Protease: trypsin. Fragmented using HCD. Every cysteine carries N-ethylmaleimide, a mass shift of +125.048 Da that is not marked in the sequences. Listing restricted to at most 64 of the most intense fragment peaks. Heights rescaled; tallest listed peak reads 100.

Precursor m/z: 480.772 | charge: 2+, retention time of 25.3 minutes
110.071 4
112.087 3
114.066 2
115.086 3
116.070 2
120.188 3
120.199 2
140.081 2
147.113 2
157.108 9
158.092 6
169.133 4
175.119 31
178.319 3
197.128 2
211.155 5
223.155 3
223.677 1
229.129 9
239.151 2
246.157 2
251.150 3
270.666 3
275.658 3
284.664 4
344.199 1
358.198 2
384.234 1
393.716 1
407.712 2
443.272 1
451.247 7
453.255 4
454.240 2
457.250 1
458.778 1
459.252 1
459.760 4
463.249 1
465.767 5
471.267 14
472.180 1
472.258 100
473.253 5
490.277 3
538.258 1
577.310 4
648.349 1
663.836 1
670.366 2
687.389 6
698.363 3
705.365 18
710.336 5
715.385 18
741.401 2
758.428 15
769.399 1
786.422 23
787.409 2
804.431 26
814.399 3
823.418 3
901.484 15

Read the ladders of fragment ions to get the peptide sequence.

The precursor's neutral mass is 959.529 Da, given m/z 480.772 and charge 2+.

y ladder from the C-terminus, baseline water + proton = 19.018:
y1 175.119: +156.101 = R
y2 246.157: +71.038 = A
y4 490.277: +244.120 = possibly F + P, or L/I + M
y5 577.310: +87.033 = S
y6 648.349: +71.039 = A
y7 705.365: +57.016 = G
y8 804.431: +99.066 = V
MH+ minus the last y ion: 156.11 = R

b series, read from the N-terminus, starting from a proton (1.007):
b(n) 384.234: +383.227 = a stretch that the mass alone does not identify
b(n) 471.267: +87.033 = S
b(n) 715.385: +244.118 = possibly F + P, or L/I + M
b(n) 786.422: +71.037 = A
Subtracting water and the last b ion from MH+: 156.10 = R

What the steps support is RVGAS[244.118]AR; they leave the rest open.

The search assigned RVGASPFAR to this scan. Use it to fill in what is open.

PF accounts for the 244.118 gap (calc. 244.121).
Total: 959.530 Da calculated, 959.529 Da from the precursor.

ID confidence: near certain, 99%
Fragment ions: y1 (175.119); y2 (246.157); y4 (490.277); y5 (577.310); y6 (648.349); y7 (705.365); y8 (804.431); b4 (384.234); b5 (471.267); b6++ (284.664); b7 (715.385); b7++ (358.198); b8 (786.422); b8++ (393.716); y1-H2O (157.108); y1-NH3 (158.092); y2-NH3 (229.129); y4-NH3 (473.253); y8-NH3 (787.409); b2-NH3 (239.151); b5-H2O (453.255); b5-NH3 (454.240); b6-H2O++ (275.658); b7-NH3 (698.363); b8-NH3 (769.399); a5 (443.272); a7 (687.389); a8 (758.428); precursor-NH3++ (472.258); immonium R-NH3 (112.087)